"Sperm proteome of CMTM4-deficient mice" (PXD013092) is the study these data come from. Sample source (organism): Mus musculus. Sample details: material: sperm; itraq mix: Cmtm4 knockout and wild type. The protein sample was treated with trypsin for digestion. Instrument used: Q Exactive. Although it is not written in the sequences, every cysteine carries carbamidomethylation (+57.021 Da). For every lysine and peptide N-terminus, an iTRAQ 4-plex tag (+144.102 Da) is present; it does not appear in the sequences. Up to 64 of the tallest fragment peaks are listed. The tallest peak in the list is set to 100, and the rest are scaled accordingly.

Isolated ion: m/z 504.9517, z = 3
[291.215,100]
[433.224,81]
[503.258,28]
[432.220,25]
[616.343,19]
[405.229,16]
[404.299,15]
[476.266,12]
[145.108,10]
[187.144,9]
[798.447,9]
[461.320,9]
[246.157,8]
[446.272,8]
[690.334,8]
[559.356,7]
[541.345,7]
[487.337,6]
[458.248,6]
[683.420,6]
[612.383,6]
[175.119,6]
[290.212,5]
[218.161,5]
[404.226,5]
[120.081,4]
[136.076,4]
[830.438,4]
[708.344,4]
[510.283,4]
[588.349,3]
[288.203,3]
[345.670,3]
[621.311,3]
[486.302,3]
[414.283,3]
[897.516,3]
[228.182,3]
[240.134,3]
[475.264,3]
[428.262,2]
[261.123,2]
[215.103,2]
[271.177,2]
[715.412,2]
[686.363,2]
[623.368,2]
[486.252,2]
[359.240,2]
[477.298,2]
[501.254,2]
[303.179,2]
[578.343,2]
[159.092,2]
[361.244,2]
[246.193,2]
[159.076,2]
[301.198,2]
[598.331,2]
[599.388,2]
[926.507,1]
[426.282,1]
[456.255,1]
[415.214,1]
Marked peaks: no assignments
Putative IDs: no peptide assigned